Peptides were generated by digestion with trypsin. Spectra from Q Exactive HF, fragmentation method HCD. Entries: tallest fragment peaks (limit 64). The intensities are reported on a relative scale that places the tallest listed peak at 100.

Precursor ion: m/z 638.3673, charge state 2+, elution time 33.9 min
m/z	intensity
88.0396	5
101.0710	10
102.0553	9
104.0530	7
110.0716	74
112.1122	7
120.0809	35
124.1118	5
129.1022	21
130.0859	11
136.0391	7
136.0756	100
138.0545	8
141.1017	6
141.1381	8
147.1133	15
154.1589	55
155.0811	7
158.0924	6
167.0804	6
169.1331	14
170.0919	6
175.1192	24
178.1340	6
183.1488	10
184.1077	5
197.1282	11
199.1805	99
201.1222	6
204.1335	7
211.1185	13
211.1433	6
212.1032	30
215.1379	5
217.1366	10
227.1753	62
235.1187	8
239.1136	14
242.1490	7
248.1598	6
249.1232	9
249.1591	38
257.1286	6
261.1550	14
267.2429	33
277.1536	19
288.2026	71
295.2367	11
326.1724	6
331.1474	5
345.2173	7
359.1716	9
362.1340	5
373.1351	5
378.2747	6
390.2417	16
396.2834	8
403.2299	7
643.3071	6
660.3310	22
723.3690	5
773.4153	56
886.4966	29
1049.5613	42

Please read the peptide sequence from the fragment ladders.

The precursor's neutral mass is 1274.720 Da, given m/z 638.3673 and charge 2+.

The y ladder begins at 19.018 (water plus a proton) and is read from the C-terminus:
y1 175.1192: +156.1014 = R
y2 288.2026: +113.0834 = L/I
y3 403.2299: +115.0273 = D
y5 660.3310: +257.1011 = a gap (could be A + W, or C(+57.02) + P, or E + Q, in either order)
y6 773.4153: +113.0843 = L/I
y7 886.4966: +113.0813 = L/I
y8 1049.5613: +163.0647 = Y
Beyond the last y ion, up to the whole peptide (MH+): 226.17 = maybe L/I + L/I

The b ladder begins at 1.007 (a proton) and is read from the N-terminus:
b2 227.1753: +226.1680 = maybe L/I + L/I
b3 390.2417: +163.0664 = Y

Reading, N- to C-terminus: (226.1680 Da)YLL(257.1011 Da)DLR (unresolved stretches are given as masses). I and L are not distinguished.

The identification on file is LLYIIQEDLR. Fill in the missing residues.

Gap 226.1680 -> LL (226.168)
Gap 257.1011 -> QE (257.101)
Calculated mass 1274.723 Da; observed 1274.720 Da.

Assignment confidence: 99%
Matched peaks:
imm(D)	88.04
imm(Q)	101.07
imm(E)	102.06
imm(Y)	136.08
y1-NH3	158.09
y1	175.12
a2	199.18
b2	227.18
int. IQ	242.15
int. LY-CO	249.16
int. LY	277.15
y2	288.20
int. QED	373.14
b3	390.24
y3	403.23
y5-NH3	643.31
y5	660.33
y6	773.42
y7	886.50
y8	1049.56